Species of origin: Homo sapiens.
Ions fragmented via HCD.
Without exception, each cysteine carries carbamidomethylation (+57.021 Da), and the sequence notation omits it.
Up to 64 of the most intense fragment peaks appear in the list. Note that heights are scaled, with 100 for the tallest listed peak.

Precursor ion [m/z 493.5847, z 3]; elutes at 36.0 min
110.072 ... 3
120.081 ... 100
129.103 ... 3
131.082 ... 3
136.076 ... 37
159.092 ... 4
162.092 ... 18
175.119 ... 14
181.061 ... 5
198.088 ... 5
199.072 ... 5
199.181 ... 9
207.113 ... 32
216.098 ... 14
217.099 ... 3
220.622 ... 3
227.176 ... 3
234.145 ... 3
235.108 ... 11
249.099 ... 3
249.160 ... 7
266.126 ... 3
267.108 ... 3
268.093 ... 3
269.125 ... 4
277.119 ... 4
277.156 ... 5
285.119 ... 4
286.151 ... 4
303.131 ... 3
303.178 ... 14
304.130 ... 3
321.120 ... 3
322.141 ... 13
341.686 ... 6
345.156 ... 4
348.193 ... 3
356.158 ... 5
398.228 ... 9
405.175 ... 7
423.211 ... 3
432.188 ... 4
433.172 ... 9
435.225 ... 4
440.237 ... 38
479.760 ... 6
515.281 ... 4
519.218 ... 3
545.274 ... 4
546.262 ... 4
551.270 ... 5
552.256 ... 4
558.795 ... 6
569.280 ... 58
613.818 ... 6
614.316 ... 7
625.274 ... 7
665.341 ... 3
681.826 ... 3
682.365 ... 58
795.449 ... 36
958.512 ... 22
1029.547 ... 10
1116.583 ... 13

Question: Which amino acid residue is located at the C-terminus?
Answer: Residue: arginine (R).

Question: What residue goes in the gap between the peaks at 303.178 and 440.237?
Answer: The step is 137.059; histidine (H) has residue mass 137.059 and matches it.

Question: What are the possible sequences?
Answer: {"FSQSAYLIEHQR": "almost certain, 99%"}

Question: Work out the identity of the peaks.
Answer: 110.072: imm(H), 120.081: imm(F), 136.076: imm(Y), 175.119: y1, 198.088: SQ-H2O internal, 199.181: LI-CO internal, 207.113: a2, 216.098: SQ internal, 217.099: b2-H2O, 220.622: y3++, 227.176: LI internal, 235.108: b2, 249.099: EH-H2O internal, 249.160: YL-CO internal, 266.126: HQ internal, 267.108: EH internal, 277.156: YL internal, 285.119: SQS-H2O internal, 286.151: y2-NH3, 303.131: SQS internal, 303.178: y2, 304.130: SAY-H2O internal, 322.141: SAY internal, 341.686: y5++, 345.156: b3-H2O, 348.193: AYL internal, 398.228: y6++, 423.211: y3-NH3, 432.188: b4-H2O, 433.172: b4-NH3, 435.225: SAYL internal, 440.237: y3, 479.760: y7++, 515.281: y8++, 551.270: y4-H2O, 552.256: y4-NH3, 558.795: y9++, 569.280: y4, 613.818: y10-H2O++, 614.316: y10-NH3++, 665.341: y5-NH3, 682.365: y5, 795.449: y6, 958.512: y7, 1029.547: y8, 1116.583: y9

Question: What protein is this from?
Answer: Endothelial zinc finger protein induced by tumor necrosis factor alpha (ZNF71, Q9NQZ8), residues 419 to 430 (shared; other genes: 1).

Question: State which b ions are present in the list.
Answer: b2.

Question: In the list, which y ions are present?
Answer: y1, y2, y3, y4, y5, y6, y7, y8 and y9.

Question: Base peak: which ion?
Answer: The signal at m/z 120.081 corresponds to imm(F), namely the immonium ion of phenylalanine.